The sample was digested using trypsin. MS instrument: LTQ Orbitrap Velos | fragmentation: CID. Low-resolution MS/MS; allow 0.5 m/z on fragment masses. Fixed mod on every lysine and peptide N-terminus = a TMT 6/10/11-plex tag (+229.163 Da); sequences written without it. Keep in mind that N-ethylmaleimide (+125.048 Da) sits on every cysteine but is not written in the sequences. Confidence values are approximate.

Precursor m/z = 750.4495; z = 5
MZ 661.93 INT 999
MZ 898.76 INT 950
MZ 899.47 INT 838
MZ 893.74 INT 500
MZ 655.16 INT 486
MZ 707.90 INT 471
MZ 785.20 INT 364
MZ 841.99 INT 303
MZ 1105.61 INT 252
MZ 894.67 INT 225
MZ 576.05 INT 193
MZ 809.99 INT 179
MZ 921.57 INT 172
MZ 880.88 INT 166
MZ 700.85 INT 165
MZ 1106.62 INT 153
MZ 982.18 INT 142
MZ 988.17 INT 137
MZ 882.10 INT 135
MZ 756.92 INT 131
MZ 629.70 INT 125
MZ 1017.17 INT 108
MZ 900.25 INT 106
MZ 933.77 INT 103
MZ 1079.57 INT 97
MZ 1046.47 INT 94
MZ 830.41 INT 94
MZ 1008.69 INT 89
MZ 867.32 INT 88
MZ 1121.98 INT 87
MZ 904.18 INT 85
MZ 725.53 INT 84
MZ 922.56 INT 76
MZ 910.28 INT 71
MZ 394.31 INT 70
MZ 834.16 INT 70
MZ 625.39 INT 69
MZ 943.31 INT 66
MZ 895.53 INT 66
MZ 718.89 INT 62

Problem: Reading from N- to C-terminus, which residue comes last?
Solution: It is arginine (R).

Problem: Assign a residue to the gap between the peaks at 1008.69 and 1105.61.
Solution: The two peaks differ by 96.92; this matches proline (P), residue mass 97.05.

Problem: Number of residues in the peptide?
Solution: It has 24 residues.

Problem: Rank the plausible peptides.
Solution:
1. KLSYAEVCQKPPKEPSPVLVQPLR, confident, 99%

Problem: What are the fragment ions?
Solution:
725.53	y6
921.57	y8
1008.69	y9
1105.61	y10
893.74	y14^2
834.16	y17^3
933.77	y20^3
988.17	y21^3
1017.17	y22^3
394.31	b3^2
576.05	b6^2
625.39	b7^2
943.31	b16^3
1046.47	b19^3
982.18	b10^2 or y21-18^3
1079.57	b12^2 or b20^3
922.56	y8 iso1
1106.62	y10 iso1

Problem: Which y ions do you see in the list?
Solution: y6, y8, y9, y10, y14, y17, y20, y21 and y22.